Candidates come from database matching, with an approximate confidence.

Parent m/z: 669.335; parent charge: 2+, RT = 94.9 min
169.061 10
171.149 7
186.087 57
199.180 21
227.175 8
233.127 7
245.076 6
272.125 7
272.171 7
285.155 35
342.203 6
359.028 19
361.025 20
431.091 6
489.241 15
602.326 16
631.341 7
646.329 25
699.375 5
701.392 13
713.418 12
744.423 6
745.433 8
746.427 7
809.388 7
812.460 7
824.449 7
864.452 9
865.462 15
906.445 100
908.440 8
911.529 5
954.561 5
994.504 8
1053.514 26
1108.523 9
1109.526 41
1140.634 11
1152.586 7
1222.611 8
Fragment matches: y2+ +PR 272.171, y5+ +PYN 646.329, y6+ +Y 809.388, y7+ +P 906.445, y8+ +F 1053.514, y9+ +V 1152.586, b2+ +GQ 186.087, b3+ +V 285.155, b2-NH3+ 169.061
Sequences that fit:
- GQVFPYPYNPR (confident, 99%)
Calculated monoisotopic mass: 1336.6564 Da; Matched intensity: 45%; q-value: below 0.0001; Protein match: Type-4 uracil-DNA glycosylase (dplF, O67598); Species: Aquifex aeolicus; Measured neutral mass: 1336.655 Da; Residues whose order the peaks leave open: G1-Q2, P7-N9, P10-R11
Probably mixed in: ILDEYVIGQER (2+, m/z 667.85): b2+ 227.175, b3+ 342.203, y4+ 489.241, y5+ 602.326, y6+ 701.392, y7+ 864.452, y9+ 1108.523

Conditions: The sample was sourced from Aquifex aeolicus. The sample: strain: VF5; material: cells; medium: SME mineral medium with thiosulfate under H2/CO2; time: late exponential phase; extract: total protein extract (5% SDS), S-Trap digestion. Protein cleavage by trypsin. Fragmentation was carried out by HCD, with Q Exactive as the instrument.